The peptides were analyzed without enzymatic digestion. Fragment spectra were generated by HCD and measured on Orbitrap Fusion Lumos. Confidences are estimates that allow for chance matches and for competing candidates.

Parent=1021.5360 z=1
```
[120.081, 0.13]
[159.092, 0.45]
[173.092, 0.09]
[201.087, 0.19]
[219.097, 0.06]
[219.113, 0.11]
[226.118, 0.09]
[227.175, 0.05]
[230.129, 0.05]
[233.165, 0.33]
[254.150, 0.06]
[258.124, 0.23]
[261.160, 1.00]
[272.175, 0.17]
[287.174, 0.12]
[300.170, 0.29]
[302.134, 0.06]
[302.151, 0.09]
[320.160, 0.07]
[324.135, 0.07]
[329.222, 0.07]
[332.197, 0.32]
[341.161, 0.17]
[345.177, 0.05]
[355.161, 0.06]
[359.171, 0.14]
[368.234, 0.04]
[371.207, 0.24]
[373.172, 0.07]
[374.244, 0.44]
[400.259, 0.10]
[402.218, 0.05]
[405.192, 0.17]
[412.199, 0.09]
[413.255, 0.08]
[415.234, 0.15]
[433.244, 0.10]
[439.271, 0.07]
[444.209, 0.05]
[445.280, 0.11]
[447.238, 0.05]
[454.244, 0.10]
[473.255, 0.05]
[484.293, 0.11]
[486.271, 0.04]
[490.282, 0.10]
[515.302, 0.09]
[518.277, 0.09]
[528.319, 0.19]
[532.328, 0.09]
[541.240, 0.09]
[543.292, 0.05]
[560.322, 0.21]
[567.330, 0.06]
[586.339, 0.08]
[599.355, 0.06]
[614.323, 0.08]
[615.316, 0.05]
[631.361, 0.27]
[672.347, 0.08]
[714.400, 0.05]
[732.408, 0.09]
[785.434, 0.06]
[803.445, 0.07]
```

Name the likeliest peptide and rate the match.
FLLWATAEA, almost certain

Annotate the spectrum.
{"b2": 261.16, "imm W": 159.09, "b3": 374.24, "a2": 233.17, "b5": 631.36, "int. LWA": 371.21, "b4": 560.32, "y2-H2O": 201.09, "int. WAT-H2O": 341.16, "int. WAT": 359.17, "imm F": 120.08, "int. LLWA": 484.29, "b6": 732.41, "a4": 532.33, "int. LLW": 413.26, "y4-H2O": 373.17, "b7": 803.45, "b7-H2O": 785.43, "int. TAE": 302.13, "y2": 219.10, "y5-H2O": 444.21, "b6-H2O": 714.40}

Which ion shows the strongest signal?
m/z 261.160 is identified as b2, representing the first 2 residues (FL), charge 1+.

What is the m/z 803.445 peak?
mz=803.445; ion=b7; description=the first 7 residues (FLLWATA), charge 1+

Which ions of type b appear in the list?
b2, b3, b4, b5, b6 and b7.